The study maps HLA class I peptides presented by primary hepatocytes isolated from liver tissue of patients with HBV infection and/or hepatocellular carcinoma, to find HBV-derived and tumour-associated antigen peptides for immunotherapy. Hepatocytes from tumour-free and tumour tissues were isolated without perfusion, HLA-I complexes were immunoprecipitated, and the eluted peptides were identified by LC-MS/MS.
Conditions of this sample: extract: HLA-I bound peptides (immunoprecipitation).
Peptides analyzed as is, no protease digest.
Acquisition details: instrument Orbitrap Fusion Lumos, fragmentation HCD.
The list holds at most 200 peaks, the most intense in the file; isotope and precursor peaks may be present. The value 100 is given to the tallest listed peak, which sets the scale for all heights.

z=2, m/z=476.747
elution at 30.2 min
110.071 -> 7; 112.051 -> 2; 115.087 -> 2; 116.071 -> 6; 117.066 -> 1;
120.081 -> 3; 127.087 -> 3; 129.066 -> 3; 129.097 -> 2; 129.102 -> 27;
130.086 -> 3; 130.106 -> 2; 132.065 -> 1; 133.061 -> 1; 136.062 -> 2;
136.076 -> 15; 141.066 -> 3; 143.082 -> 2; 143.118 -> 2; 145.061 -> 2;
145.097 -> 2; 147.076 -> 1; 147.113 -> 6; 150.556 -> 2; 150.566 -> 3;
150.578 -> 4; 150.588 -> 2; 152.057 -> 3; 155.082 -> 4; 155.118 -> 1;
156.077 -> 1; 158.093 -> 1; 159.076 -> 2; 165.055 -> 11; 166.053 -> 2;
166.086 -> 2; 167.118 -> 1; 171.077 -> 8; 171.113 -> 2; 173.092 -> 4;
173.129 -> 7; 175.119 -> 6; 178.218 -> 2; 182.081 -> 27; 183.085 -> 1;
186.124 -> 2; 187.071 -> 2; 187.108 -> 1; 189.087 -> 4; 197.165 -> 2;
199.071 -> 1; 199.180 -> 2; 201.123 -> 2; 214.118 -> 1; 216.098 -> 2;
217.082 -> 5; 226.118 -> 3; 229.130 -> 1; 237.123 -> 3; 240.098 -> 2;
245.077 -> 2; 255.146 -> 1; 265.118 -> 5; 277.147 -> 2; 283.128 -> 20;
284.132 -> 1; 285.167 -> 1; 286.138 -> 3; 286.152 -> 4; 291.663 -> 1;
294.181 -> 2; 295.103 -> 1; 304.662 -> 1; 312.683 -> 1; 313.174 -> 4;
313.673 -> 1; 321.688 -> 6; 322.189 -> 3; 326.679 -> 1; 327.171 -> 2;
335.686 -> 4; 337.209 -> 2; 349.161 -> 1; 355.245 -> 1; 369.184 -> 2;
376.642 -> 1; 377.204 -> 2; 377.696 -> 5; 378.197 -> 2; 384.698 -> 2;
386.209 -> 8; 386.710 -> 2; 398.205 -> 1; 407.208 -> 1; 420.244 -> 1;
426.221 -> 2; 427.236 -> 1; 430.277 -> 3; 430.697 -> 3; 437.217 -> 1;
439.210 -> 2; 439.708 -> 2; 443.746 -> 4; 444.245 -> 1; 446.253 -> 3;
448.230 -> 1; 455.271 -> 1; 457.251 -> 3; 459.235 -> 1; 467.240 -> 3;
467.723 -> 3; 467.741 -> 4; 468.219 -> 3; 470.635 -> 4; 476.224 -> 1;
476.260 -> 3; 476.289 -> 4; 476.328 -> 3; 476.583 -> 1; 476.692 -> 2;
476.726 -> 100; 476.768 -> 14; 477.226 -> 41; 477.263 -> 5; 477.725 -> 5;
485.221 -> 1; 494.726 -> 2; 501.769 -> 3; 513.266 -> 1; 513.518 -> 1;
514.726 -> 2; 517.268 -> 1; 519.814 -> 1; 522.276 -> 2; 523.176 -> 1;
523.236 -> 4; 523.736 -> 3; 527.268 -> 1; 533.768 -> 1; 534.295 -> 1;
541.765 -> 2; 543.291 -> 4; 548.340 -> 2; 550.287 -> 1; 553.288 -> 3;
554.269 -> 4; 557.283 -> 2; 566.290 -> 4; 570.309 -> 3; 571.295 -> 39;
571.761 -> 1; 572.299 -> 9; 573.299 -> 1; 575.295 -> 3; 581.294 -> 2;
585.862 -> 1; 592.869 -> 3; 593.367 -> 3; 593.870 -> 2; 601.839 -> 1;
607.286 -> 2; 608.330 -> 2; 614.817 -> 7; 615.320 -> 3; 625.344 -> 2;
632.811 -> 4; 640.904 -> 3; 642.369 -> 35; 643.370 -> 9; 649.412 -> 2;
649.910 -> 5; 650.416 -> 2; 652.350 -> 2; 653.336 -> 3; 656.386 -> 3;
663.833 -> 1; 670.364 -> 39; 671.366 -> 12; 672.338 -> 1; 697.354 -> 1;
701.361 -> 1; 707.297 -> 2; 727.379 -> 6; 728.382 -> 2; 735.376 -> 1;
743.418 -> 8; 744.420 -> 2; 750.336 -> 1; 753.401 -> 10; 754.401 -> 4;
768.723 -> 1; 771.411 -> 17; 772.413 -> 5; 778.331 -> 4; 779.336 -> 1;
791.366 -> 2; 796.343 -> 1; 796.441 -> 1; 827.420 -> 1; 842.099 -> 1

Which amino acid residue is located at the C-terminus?
Y, that is, tyrosine.

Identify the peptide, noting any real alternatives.
QRATNVTY [fairly confident]

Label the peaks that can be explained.
136.076 (Imm-Y), 182.081 (y1), 183.085 (y1 isotope), 229.130 (b4^2+), 265.118 (y2-18), 277.147 (b5-18^2+), 283.128 (y2), 284.132 (y2 isotope), 285.167 (b2), 286.152 (b5^2+), 326.679 (b6-18^2+), 327.171 (b6-17^2+), 335.686 (b6^2+), 377.204 (b7-18^2+), 377.696 (b7-17^2+), 378.197 (b7-17^2+ isotope), 386.209 (b7^2+), 386.710 (b7^2+ isotope), 457.251 (b4), 467.741 (precursor-18^2+), 553.288 (b5-18), 554.269 (b5-17), 571.295 (b5), 572.299 (b5 isotope), 573.299 (b5 2nd isotope), 642.369 (a6), 643.370 (a6 isotope), 652.350 (b6-18), 653.336 (b6-17), 670.364 (b6), 671.366 (b6 isotope), 743.418 (a7), 744.420 (a7 isotope), 753.401 (b7-18), 754.401 (b7-18 isotope), 771.411 (b7), 772.413 (b7 isotope)